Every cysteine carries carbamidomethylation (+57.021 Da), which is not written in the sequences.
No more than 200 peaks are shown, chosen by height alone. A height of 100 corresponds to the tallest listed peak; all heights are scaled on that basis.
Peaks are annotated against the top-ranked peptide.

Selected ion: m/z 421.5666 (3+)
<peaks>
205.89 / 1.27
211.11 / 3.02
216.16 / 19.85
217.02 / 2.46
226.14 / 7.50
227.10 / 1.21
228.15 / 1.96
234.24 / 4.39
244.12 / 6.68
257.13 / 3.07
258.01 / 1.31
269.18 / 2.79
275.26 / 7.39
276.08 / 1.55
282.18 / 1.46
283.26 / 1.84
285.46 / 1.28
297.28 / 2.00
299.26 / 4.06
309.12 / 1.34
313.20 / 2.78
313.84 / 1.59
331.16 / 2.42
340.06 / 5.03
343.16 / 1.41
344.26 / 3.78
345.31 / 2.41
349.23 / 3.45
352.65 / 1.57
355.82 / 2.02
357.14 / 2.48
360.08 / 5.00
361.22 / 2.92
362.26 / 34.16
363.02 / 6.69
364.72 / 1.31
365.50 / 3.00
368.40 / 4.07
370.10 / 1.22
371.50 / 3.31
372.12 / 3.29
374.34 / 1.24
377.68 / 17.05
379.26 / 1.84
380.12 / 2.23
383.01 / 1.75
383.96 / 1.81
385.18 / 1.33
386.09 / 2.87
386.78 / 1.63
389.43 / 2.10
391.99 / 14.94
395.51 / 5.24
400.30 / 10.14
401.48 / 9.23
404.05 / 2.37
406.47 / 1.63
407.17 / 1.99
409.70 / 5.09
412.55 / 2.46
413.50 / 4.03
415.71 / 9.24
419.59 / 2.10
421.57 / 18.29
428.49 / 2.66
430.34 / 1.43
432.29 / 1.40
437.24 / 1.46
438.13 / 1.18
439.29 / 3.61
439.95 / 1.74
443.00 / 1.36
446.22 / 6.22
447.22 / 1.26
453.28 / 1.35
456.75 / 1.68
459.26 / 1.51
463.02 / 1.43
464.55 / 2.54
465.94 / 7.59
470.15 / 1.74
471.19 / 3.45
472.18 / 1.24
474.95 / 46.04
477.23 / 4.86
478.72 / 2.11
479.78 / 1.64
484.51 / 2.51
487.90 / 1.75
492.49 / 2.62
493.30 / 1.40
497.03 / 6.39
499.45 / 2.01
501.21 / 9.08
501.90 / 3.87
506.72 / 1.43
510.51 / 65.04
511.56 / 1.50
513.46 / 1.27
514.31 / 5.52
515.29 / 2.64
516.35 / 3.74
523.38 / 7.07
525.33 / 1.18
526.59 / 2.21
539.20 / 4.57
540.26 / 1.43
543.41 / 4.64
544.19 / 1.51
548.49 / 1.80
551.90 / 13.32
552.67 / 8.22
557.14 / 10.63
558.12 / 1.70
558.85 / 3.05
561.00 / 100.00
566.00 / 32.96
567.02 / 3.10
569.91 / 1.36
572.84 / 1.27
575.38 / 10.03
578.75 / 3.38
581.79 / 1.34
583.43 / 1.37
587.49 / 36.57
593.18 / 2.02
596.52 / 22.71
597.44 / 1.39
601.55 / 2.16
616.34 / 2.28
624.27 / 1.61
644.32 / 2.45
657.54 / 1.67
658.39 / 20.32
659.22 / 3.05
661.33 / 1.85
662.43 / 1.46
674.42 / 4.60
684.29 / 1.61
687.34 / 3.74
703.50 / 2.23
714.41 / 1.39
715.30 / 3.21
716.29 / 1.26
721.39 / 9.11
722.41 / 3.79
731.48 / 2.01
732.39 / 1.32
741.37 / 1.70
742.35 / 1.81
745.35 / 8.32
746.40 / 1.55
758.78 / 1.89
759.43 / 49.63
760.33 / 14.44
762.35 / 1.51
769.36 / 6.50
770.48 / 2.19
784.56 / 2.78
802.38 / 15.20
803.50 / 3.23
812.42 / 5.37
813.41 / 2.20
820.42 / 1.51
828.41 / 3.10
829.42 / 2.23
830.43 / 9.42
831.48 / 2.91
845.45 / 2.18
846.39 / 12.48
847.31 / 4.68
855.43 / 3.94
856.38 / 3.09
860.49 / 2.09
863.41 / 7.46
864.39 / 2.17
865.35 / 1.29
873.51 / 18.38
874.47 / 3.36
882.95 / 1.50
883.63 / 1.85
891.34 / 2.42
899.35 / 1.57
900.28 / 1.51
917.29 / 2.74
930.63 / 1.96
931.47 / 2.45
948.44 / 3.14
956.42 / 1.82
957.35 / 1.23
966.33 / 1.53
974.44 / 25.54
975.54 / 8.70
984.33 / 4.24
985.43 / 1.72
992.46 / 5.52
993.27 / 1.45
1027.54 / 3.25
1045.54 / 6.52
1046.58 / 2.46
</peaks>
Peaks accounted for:
mz,ion
275.26,y2
362.26,y3
477.23,y4
721.39,y6
948.44,y8
474.95,y8(2+)
510.51,y9(2+)
561.00,y10(2+)
596.52,y11(2+)
244.12,b3
551.90,y10-H2O(2+)
587.49,y11-H2O(2+)
216.16,a3
415.71,p-H2O(3+)
722.41,y6 13C
Putative IDs:
- AATAARPFDSKK (prob. 99%)
PTMs: none | Monoisotopic mass: 1261.6779 Da | Precursor error: +0.1 ppm | Explained intensity: 34% | Protein match: Myosin-3 (myo-3, P12844) | Location: 25-36 | Organism: Caenorhabditis elegans

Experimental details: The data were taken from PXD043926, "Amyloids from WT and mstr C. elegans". Species sampled: Caenorhabditis elegans. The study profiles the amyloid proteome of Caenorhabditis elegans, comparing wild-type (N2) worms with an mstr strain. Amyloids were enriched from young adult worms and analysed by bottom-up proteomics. Young adult worms homogenized in NP-40 lysis buffer, Benzonase-treated; insoluble pellet washed, amyloids recovered in water washes and salted out with 200 mM NaCl; trypsin and chymotrypsin digestion; Orbitrap Fusion Lumos LC-MS/MS. Sample details: strain: N2; genotype: wild type; material: whole worms; time: young adult; extract: amyloid enrichment (water-recovered, NaCl-precipitated insoluble fraction). Digestion enzyme: trypsin. Run on Orbitrap Fusion Lumos, fragmented with HCD. Low-resolution MS/MS; allow 0.5 m/z on fragment masses.